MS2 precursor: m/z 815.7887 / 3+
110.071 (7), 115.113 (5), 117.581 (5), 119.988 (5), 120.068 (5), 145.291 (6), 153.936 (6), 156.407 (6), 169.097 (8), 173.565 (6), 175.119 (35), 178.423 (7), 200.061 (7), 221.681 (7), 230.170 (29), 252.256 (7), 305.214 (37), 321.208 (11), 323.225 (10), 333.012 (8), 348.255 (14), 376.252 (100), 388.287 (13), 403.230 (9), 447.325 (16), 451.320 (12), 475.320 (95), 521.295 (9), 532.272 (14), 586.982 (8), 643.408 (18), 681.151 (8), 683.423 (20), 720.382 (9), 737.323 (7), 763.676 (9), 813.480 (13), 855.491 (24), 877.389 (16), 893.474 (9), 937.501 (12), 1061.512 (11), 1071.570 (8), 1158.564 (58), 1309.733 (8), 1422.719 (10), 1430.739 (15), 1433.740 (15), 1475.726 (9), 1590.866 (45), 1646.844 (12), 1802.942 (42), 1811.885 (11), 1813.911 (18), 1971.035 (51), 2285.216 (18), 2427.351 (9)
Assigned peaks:
- y1 +R, 175.119
- y3 +VE, 403.230
- y4 +E, 532.272
- y7 +SEE, 877.389
- y9 +AL, 1061.512
- y10 +P, 1158.564
- y11 +K[TMTpro], 1590.866
- y13 +PD, 1802.942
- y14(2+) +A, 937.501
- y15 +P, 1971.035
- b1 +[TMTpro]-A, 376.252
- b2 +V, 475.320
- b4 +PA, 643.408
- b6 +PD, 855.491
- a1, 348.255
- a2, 447.325
- internal PA, 169.097
- internal PAPDK[TMTpro], 813.480
- intact tag, 305.214
Top candidate: [TMTpro]-AVPAPDK[TMTpro]PALSEEEVER - secure
Monoisotopic mass: 2444.3408 Da; Share of listed intensity explained: 62%; Cleavages seen: 11 of 16; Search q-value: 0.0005; Protein: Eukaryotic translation initiation factor 4 gamma 3 (Eif4g3, Q80XI3); Location: 1202-1218; Organism: Mus musculus; Measured neutral mass: 2444.344 Da; Specificity: one end was not made by the enzyme; Residues the ladder does not order: P5-D6, A9-L10, S11-E13, V15-E16

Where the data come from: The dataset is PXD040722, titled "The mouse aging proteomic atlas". Sample origin: Mus musculus. The sample: strain: C57BL/6J; genotype: wild type; mixed in run: ages 6, 15, 24 and 30 months. Protease for the digest: trypsin. The measurements were made on Orbitrap Fusion Lumos.